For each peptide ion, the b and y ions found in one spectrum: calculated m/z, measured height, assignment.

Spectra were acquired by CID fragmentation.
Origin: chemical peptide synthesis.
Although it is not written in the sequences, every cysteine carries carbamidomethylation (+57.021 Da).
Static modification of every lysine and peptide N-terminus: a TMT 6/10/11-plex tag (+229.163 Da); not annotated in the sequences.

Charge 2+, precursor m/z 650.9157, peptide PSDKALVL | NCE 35
414.255 2 b2+
443.774 6 b4++
479.292 11 b5++
529.282 36 b3+
535.834 58 b6++
585.368 100 b7++
772.549 26 y5+
887.576 2 y6+
957.577 1 b5+
974.608 2 y7+

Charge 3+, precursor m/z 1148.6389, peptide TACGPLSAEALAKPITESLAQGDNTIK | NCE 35
376.276 12 y1+
402.255 4 b2+
489.360 4 y2+
562.286 5 b3+
590.407 5 y3+
594.843 1 y9++
619.307 10 b4+
702.880 2 y11++
704.450 33 y4+
716.360 2 b5+
819.477 3 y5+
829.444 7 b6+
858.472 2 y14++
864.990 100 b13++
876.499 15 y6+
913.516 6 b14++
916.476 9 b7+
970.058 11 b15++
987.513 11 b8+
1004.557 13 y7+
1020.582 12 b16++
1037.101 12 y15++
1072.620 13 y16++
1075.594 24 y8+
1085.103 31 b17++
1116.556 53 b9+
1128.619 24 b18++
1129.162 18 y17++
1164.681 10 y18++
1185.161 20 b19++
1187.593 12 b10+
1188.679 12 y9+
1220.680 28 b20++
1229.202 6 y19++
1264.720 7 y20++
1275.711 13 y10+
1284.709 28 b21++
1300.677 13 b11+
1308.236 14 y21++
1313.220 7 b22++
1364.778 2 y22++
1370.733 39 b23++
1371.714 53 b12+
1404.753 7 y11+
1413.305 16 y23++
1427.755 10 b24++
1441.816 14 y24++
1478.279 16 b25++
1505.801 16 y12+
1521.831 17 y25++
1534.821 13 b26++
1557.349 8 y26++
1618.885 2 y13+
1715.938 53 y14+
1728.972 14 b13+
1939.109 2 b15+

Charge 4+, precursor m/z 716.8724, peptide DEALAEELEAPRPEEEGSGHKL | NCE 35
276.503 3 y6+++
313.713 19 y3++
342.224 8 y4++
345.197 8 b1+
385.740 4 y5++
405.545 6 y9+++
414.250 24 y6++
474.240 10 b2+
478.772 8 y7++
489.360 71 y2+
489.930 17 y11+++
522.281 6 y12+++
543.293 6 y8++
545.277 21 b3+
545.960 76 y13+++
588.974 6 y14+++
607.814 1 y9++
626.419 50 y3+
656.341 11 y10++
658.361 58 b4+
669.683 24 y16+++
683.440 15 y4+
729.398 40 b5+
734.391 4 y11++
736.376 8 y18+++
770.472 6 y5+
774.071 10 y19+++
777.404 21 b12++
782.918 46 y12++
792.710 72 b20+++
797.750 4 y20+++
818.436 42 y13++
825.930 3 b13++
827.494 8 y6+
840.764 3 y21+++
858.441 42 b6+
882.958 100 y14++
890.452 25 b14++
911.796 3 b21+++
939.500 49 y15++
954.973 51 b15++
956.536 15 y7+
987.483 61 b7+
1004.021 14 y16++
1019.494 79 b16++
1048.005 31 b17++
1068.542 12 y17++
1085.579 3 y8+
1091.521 26 b18++
1100.567 8 b8+
1104.061 6 y18++
1120.032 90 b19++
1160.603 3 y19++
1229.610 19 b9+
1300.647 4 b10+
1311.674 3 y10+

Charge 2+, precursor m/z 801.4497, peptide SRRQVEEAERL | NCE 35
288.203 3 y2+
473.303 1 b2+
488.283 6 y4+
557.812 1 b7++
565.302 1 y9++
617.325 8 y5+
629.404 3 b3+
643.352 2 y10++
657.852 9 b9++
735.902 100 b10++
746.368 6 y6+
757.463 2 b4+
856.531 2 b5+
973.495 2 y8+
985.574 7 b6+
1114.617 3 b7+
1129.596 2 y9+
1314.696 3 b9+

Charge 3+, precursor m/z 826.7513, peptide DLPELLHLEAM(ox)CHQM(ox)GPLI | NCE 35
345.197 12 b1+
399.260 8 y4+
458.281 4 b2+
524.305 72 b7++
546.296 4 y5+
580.847 48 b8++
595.262 4 y10++
645.369 100 b9++
674.354 8 y6+
680.887 60 b10++
684.377 32 b4+
754.405 28 b11++
784.855 56 y13++
797.461 36 b5+
811.413 48 y7+
841.397 4 y14++
897.939 4 y15++
902.950 32 b13++
910.545 76 b6+
966.979 20 b14++
971.444 16 y8+
1040.497 60 b15++
1047.604 12 b7+
1069.008 44 b16++
1117.534 16 b17++
1118.479 12 y9+
1160.688 8 b8+
1174.076 8 b18++
1189.516 16 y10+
1289.730 4 b9+
1318.559 24 y11+
1431.643 12 y12+

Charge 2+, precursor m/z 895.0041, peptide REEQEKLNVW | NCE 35
386.271 7 b1+
515.314 6 b2+
629.861 17 b6++
644.357 16 b3+
686.403 20 b7++
702.372 1 y9++
743.425 100 b8++
772.415 12 b4+
792.959 48 b9++
888.550 6 y5+
901.458 10 b5+
1017.593 3 y6+
1145.652 13 y7+
1258.716 2 b6+
1274.694 4 y8+
1371.800 1 b7+
1403.737 6 y9+

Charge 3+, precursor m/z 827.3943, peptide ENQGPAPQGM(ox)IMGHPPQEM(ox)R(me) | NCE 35
336.170 7 y2+
359.213 5 b1+
394.192 14 y6++
462.721 5 y7++
473.256 3 b2+
491.232 5 y8++
556.752 5 y9++
593.271 2 y4+
601.314 12 b3+
613.294 4 y10++
658.336 14 b4+
686.812 1 y11++
690.324 7 y5+
715.323 5 y12++
755.389 13 b5+
779.352 11 y13++
787.377 100 y6+
847.403 43 b14++
863.397 4 y15++
895.929 3 b15++
911.923 2 y16++
923.478 2 b7+
924.436 7 y7+
940.434 5 y17++
944.456 2 b16++
981.457 12 y8+
1004.464 2 y18++
1008.485 3 b17++
1051.537 13 b8+
1061.485 4 y19++
1073.006 30 b18++
1108.558 4 b9+
1112.498 10 y9+
1146.524 6 b19++
1225.582 3 y10+
1255.594 4 b10+
1368.678 4 b11+
1499.718 5 b12+
1556.740 5 b13+
1557.697 3 y13+
1693.799 4 b14+

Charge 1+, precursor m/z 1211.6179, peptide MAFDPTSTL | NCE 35
361.211 2 b1+
432.248 5 b2+
518.282 1 y5+
579.316 7 b3+
694.343 100 b4+
851.415 1 y8+
892.444 4 b6+
979.476 27 b7+
1080.523 20 b8+

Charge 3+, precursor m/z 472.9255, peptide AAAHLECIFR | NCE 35
175.119 4 y1+
290.674 100 b4++
298.155 1 y4++
301.207 2 b1+
322.187 8 y2+
347.216 27 b5++
372.244 11 b2+
411.737 42 b6++
419.218 14 y6++
435.271 9 y3+
443.282 91 b3+
487.747 5 y7++
491.753 13 b7++
548.295 6 b8++
580.340 50 b4+
595.302 54 y4+
621.829 5 b9++
693.424 1 b5+
724.345 70 y5+
837.429 38 y6+